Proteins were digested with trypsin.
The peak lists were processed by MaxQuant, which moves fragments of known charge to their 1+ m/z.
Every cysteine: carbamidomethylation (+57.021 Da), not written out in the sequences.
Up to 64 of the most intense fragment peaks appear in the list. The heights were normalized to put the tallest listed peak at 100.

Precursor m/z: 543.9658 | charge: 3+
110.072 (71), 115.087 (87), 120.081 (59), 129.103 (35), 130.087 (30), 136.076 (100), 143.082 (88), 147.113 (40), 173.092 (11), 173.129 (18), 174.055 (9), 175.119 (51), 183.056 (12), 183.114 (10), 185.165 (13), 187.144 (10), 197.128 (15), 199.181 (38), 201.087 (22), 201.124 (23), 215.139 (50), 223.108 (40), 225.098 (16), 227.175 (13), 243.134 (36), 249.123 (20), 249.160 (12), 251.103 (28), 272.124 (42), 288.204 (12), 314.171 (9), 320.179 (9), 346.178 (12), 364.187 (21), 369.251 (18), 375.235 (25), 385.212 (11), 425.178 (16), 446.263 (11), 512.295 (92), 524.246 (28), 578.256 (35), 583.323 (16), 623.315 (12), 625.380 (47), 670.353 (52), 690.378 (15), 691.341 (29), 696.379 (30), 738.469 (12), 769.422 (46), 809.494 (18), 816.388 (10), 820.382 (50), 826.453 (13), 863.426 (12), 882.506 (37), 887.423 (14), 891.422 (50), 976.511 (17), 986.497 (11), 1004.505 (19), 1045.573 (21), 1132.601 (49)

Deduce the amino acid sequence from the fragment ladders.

The uncharged mass of the precursor at m/z 543.9658 (3+) is 1628.876 Da.

In the y series, reading runs from the C-terminus and begins at water plus a proton (19.018):
y1 147.113: +128.095 = K
y 446.263: +299.150 = a gap that could be L/I + W
y 583.323: +137.060 = H
y 670.353: +87.030 = S
y 769.422: +99.069 = V
y 882.506: +113.084 = L/I
y 1045.573: +163.067 = Y
y 1132.601: +87.028 = S
How far from the last y ion to MH+? 497.28 = a stretch of undetermined residues

Stepping through the b ions from the N-terminus, beginning from a proton (1.007):
b2 143.082: +142.075 = perhaps A + A
b3 272.124: +129.042 = E
b4 385.212: +113.088 = L/I

From b 385.212, y 1132.601 and the neutral mass: 113.08 = L/I

These steps get as far as [142.075]ELLSYLVSH[299.150]K, leaving the gaps open. Any L could be I.

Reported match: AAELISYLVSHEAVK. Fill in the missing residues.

The gap of 142.075 is AA, calculated 142.074.
The gap of 299.150 is EAV, calculated 299.148.
Whole peptide: calculated 1628.877 Da, measured 1628.876.

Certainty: confident, 99%
Annotation: y1 (147.113); y4 (446.263); y5 (583.323); y6 (670.353); y7 (769.422); y8 (882.506); y9 (1045.573); y10 (1132.601); b2 (143.082); b3 (272.124); b4 (385.212); y1-H2O (129.103); y1-NH3 (130.087); a2 (115.087); internal AEL (314.171); internal ISY-H2O (346.178); internal ISY (364.187); internal SHEA (425.178); imm(H) (110.072); imm(Y) (136.076)